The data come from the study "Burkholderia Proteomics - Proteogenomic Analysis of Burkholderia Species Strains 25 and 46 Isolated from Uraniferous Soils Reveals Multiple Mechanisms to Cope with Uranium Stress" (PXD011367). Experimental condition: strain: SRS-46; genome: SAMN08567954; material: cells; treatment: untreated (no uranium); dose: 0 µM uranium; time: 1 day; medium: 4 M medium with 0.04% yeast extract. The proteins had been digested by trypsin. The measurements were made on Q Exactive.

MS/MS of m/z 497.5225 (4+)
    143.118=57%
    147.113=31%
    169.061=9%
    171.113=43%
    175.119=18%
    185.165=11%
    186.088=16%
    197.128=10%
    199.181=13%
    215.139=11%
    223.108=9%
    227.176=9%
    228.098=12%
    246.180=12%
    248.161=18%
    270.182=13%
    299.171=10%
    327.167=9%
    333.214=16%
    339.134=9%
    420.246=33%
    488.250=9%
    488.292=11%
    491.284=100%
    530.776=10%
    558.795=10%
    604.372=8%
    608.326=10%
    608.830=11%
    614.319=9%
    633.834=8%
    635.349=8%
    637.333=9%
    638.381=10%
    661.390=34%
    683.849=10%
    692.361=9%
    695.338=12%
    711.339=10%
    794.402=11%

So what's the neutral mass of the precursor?
Result 1986.061 Da; calc: (m/z − 1.00728) × 4.

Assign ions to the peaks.
147.113 y_1; 246.180 y_2; 333.214 y_3; 420.246 y_4; 491.284 y_5; 604.372 y_6; 661.390 y_7; 171.113 b_2; 270.182 b_3; 635.349 b_6; 692.361 b_13++; 614.319 b_18+++; 794.402 y_15-NH3++; 683.849 b_13-NH3++; 143.118 a_2; 186.088 int(GQ); 299.171 int(QGI)

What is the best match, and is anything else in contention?
VAVLHDKQSYGQGIASSVK [0.99]

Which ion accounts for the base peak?
The peak at m/z 491.284 is assigned to y_5, which represents the last 5 residues (ASSVK), charge 1+.

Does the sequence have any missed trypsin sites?
The missed-cleavage count is 1, with no cut after K7.